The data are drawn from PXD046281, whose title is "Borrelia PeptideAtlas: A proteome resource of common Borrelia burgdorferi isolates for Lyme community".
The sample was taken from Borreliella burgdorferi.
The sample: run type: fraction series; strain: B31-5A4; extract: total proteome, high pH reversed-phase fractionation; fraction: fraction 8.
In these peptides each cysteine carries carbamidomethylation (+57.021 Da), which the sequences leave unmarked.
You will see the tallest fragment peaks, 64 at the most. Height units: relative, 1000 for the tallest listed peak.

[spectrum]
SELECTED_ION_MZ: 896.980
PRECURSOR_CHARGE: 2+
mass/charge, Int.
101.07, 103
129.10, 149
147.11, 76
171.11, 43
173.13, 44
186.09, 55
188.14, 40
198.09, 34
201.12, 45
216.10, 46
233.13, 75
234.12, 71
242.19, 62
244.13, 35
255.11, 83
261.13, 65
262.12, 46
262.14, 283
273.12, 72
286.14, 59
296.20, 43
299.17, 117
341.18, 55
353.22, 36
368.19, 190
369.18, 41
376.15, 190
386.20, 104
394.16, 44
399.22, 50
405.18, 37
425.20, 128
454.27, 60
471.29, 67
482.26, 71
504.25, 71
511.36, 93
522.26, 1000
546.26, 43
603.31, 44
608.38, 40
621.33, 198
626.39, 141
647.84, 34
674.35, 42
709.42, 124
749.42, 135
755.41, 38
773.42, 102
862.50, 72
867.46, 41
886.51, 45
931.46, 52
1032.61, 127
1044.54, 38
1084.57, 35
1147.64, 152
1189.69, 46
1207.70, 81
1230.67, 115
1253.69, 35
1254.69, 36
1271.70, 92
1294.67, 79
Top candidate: IGQSIM[Oxidation]N[Deamidated]GIIKVPYDK
Assignment confidence: near certain, 99%
Calculated monoisotopic mass: 1791.9441 Da
Share of listed intensity explained: 79%
Bond coverage: 13 of 15
Residues whose order the peaks leave open: I1-G2, G8-I9
Fragment ions:
101.07	Imm-Q
129.10	y1-H2O
147.11	y1
171.11	b2
173.13	internal SI-CO
186.09	internal GQ
198.09	internal QS-H2O
201.12	internal SI
216.10	internal QS
233.13	internal IM[Oxidation]-CO
242.19	internal IK
244.13	y2-H2O
255.11	internal GQS-H2O
261.13	internal IM[Oxidation]
262.14	y2
273.12	internal GQS
286.14	internal N[Deamidated]GI
299.17	b3
368.19	b4-H2O
369.18	b4-NH3
376.15	internal IM[Oxidation]N[Deamidated]
386.20	b4
399.22	internal N[Deamidated]GII
425.20	y3
482.26	b5-NH3
504.25	y4-H2O
522.26	y4
603.31	y5-H2O
621.33	y5
647.84	y11²⁺
749.42	y6
862.50	y7
867.46	b9-CH4SO
931.46	b9
1032.61	y9
1044.54	b10
1147.64	y10
1207.70	b12-CH4SO
1230.67	y11-CH4SO
1253.69	b12-H2O
1254.69	b12-NH3
1271.70	b12
1294.67	y11